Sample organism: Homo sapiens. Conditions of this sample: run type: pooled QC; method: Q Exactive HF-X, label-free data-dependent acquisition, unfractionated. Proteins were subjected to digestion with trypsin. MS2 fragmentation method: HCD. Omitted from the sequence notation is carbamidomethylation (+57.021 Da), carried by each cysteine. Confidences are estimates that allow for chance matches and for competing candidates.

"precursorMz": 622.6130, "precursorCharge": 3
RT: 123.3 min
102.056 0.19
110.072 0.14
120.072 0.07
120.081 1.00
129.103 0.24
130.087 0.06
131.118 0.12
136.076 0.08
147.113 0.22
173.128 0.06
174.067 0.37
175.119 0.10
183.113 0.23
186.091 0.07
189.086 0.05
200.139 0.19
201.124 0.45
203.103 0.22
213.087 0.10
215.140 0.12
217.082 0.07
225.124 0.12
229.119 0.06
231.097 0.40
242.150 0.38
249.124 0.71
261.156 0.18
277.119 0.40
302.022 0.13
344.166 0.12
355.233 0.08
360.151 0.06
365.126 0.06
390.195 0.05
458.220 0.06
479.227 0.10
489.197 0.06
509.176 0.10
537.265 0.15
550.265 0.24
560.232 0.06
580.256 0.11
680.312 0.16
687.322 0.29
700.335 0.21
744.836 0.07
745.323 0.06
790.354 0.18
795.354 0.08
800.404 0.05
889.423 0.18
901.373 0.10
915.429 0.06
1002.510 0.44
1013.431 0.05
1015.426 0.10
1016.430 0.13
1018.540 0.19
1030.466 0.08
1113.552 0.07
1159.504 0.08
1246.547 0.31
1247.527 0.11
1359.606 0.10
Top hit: FETEISEDDIHANW[Dioxidation]K
Probability correct: 85%
Chemical formula: C81H116N20O31
Monoisotopic mass: 1864.8115 Da
Share of listed intensity explained: 61%
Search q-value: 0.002
Protein match: Titin (TTN, Q8WZ42)
Residues whose order the peaks leave open: F1-E2, N13-W14
Assigned peaks:
mz,ion
120.081,immonium F
249.124,a2
201.124,int(IS)
277.119,b2
231.097,int(ET)
1246.547,y10
687.322,y5
129.103,y1-H2O
550.265,y4
183.113,int(IS-H2O)
203.103,int(ET-CO)
147.113,y1
102.056,immonium E
680.312,y11^2
110.072,immonium H
344.166,y5^2
580.256,y9^2
1359.606,y11
479.227,y3
213.087,int(ET-H2O)
1030.466,y8
1159.504,y9
795.354,y13^2
744.836,y12^2
217.082,int(SE)
173.128,int(IS-CO)
489.197,b4-H2O
915.429,y7
229.119,int(DI)
458.220,y7^2
360.151,b3-H2O
130.087,y1-NH3
800.404,y6
1013.431,y8-NH3
189.086,int(SE-CO)